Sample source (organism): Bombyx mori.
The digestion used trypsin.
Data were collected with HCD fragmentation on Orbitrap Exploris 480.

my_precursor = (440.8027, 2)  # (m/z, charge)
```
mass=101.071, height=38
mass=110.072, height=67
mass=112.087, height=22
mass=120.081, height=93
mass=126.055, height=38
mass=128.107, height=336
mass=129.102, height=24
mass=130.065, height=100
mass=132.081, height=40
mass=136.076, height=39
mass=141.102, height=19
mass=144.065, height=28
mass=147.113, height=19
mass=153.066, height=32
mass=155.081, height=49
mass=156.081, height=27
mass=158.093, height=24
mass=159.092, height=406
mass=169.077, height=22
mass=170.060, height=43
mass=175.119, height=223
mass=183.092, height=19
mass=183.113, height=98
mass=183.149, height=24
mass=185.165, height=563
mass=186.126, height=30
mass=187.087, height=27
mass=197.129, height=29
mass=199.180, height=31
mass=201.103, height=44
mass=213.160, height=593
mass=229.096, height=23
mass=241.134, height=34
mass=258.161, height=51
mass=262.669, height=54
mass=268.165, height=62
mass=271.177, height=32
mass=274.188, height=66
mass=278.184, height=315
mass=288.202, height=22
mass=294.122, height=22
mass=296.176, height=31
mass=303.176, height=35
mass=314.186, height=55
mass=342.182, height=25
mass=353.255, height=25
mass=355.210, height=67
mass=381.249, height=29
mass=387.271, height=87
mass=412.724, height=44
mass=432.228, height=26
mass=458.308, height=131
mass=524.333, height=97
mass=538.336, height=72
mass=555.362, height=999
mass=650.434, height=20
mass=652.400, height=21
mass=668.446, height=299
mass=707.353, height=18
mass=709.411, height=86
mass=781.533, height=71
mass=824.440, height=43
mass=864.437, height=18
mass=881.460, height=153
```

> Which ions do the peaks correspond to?
immonium R-NH3 at 112.087 | internal PG at 155.081 | y1-NH3 at 158.093 | y1 at 175.119 | a2 at 185.165 | b2 at 213.160 | internal LPG at 268.165 | y2-NH3 at 271.177 | y5^2+ at 278.184 | y2 at 288.202 | internal LLPG at 381.249 | y4 at 458.308 | y5-NH3 at 538.336 | y5 at 555.362 | y6 at 668.446 | y7 at 781.533

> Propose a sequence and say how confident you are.
VLLPGILR, probability 99%

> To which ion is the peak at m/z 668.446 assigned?
m/z 668.446 corresponds to y6, i.e. the last 6 residues (LPGILR), charge 1+.

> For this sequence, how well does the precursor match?
Compared with the calculated m/z (440.8026), the error amounts to +0.3 ppm.